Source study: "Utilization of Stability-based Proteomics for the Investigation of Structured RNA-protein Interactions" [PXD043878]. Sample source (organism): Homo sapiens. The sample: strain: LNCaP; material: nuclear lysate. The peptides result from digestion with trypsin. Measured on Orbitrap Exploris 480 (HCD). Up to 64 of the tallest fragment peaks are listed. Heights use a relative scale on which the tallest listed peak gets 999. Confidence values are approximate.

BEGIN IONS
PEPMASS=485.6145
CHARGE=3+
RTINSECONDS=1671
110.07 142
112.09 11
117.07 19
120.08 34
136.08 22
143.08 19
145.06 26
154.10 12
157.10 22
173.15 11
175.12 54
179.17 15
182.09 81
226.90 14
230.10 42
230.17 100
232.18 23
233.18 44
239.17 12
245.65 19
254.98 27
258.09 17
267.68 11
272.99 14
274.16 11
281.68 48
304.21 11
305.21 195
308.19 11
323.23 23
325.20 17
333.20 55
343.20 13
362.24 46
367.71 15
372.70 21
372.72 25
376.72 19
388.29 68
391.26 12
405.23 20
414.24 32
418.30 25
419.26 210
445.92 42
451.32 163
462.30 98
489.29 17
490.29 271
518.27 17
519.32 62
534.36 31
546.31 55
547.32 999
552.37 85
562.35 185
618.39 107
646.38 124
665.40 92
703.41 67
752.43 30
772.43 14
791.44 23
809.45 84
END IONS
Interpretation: (+304.21)-GGAGVGSMT(-18.01)K(+304.21)
Chance of being right: 0.55
Could also be: (+304.21)-GGAGVGS(-18.01)MTK(+304.21) 0.15
The peaks do not settle the modification site.
Measured neutral mass: 1453.822 Da
Assignments, taking the likeliest candidate: 117.07 [int. GS-CO], 145.06 [int. GS], 157.10 [int. GV], 267.68 [y2++], 305.21 [cleaved tag], 333.20 [y3++], 362.24 [b1], 367.71 [y4-H2O++], 376.72 [y4++], 391.26 [a2], 405.23 [y5++], 419.26 [b2], 451.32 [y1], 462.30 [a3], 490.29 [b3], 519.32 [a4], 534.36 [y2], 547.32 [b4], 618.39 [a5], 646.38 [b5], 665.40 [y3], 703.41 [b6], 752.43 [y4], 772.43 [b7-H2O], 791.44 [y5-H2O], 809.45 [y5]